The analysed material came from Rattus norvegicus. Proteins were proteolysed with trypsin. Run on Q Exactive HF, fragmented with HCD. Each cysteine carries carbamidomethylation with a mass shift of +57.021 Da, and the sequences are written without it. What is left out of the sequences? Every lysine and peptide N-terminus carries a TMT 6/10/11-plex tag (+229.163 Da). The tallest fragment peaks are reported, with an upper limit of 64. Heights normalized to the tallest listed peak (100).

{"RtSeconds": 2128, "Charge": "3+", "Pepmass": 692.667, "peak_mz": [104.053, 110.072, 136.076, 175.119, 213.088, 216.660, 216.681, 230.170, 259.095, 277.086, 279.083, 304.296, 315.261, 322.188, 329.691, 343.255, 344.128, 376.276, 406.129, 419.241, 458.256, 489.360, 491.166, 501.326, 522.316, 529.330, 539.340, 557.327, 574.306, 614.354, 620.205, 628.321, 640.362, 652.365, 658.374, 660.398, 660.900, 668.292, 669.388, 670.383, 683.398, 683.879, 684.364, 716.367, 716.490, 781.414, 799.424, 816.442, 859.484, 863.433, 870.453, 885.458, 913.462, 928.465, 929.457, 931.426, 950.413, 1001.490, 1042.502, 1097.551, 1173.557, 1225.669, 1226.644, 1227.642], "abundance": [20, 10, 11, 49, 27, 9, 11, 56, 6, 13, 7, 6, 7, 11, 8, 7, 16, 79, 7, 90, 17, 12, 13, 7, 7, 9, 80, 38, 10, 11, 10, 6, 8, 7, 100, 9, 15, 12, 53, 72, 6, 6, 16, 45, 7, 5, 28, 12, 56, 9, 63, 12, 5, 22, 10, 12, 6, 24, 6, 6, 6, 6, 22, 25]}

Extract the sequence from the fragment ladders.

Given a precursor m/z of 692.667 and a charge of 3+, the neutral mass equals 2074.979 Da.

Start at 19.018 (water plus a proton) and follow the y series from the C-terminus:
y1 376.276: +357.258 = K(+229.16)
y2 539.340: +163.064 = Y
y3 670.383: +131.043 = M
y4 799.424: +129.041 = E
y5 928.465: +129.041 = E
MH+ - last y ion: 1147.52 = a stretch of undetermined residues

b series, reading in from the N-terminus, initial value a proton (1.007):
b2 458.256: +457.249 = a gap (could be M + P, or N + N, after taking off the terminal +229.16, in either order)
b3 557.327: +99.071 = V
b4 658.374: +101.047 = T
b6 870.453: +212.079 = a gap (could be D + P, in either order)
b7 1001.490: +131.037 = M

Across the two ladders, b 1001.490 to the complement of y 928.465: 147.04 = M(+15.99)

Result: [gap 457.249]VT[gap 212.079]MM(+15.99)EEMYK, incomplete where a mass is shown.

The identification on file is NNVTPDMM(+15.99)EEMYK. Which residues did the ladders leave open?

Gap 457.249 -> (+229.16)-NN (457.249)
Gap 212.079 -> PD (212.080)
Whole peptide: calculated 2074.978 Da, measured 2074.979.

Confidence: 95%
Fragment assignments:
y1: 376.276
y2: 539.340
y3: 670.383
y4: 799.424
y5: 928.465
b2: 458.256
b3: 557.327
b4: 658.374
b6: 870.453
b7: 1001.490
y2-NH3: 522.316
y3-H2O: 652.365
y4-H2O: 781.414
b4-H2O: 640.362
a3: 529.330
PD internal: 213.088
M(+15.99)E internal: 277.086
MM(+15.99) internal: 279.083
PDM internal: 344.128
M(+15.99)EE internal: 406.129
PDMM(+15.99) internal: 491.166
PDMM(+15.99)E internal: 620.205
Imm-M: 104.053
Imm-Y: 136.076
intact tag: 230.170